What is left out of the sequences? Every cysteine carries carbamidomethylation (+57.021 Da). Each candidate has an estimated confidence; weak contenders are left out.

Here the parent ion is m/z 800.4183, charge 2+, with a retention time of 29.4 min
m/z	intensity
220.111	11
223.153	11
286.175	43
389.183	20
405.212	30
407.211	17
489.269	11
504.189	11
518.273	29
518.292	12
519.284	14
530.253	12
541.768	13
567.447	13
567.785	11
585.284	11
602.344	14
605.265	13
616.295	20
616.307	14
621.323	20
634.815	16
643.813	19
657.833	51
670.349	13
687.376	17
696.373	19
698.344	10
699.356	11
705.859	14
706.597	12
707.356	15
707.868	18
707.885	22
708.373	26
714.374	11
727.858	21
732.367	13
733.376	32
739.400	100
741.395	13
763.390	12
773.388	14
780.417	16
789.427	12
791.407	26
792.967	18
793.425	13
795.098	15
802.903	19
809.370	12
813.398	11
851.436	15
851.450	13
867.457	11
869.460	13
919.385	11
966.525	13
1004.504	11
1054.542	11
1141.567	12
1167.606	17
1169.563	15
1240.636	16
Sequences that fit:
1. SVVFNSVQHLQDVK - confident
Elemental formula: C71H114N20O22; Error: -12.2 ppm; Share of listed intensity explained: 34%; Backbone bonds with an ion: 8 of 13; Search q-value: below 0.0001; Residues whose order the peaks leave open: S1-V2, N5-S6, Q11-K14
Identified fragments: 286.175 is b3, 489.269 is y4, 518.273 is y9-H2O 2+, 530.253 is b5-NH3, 602.344 is y5, 616.307 is b6-H2O, 657.833 is y11 2+, 707.356 is y12 2+, 733.376 is b7, 739.400 is y6, 791.407 is prec-H2O 2+, 867.457 is y7, 966.525 is y8, 1167.606 is y10

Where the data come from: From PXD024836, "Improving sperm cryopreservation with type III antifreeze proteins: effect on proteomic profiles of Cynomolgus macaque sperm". Sample conditions: organism: Macaca fascicularis; material: sperm. For digestion, trypsin was used. Note that the instrument was timsTOF Pro.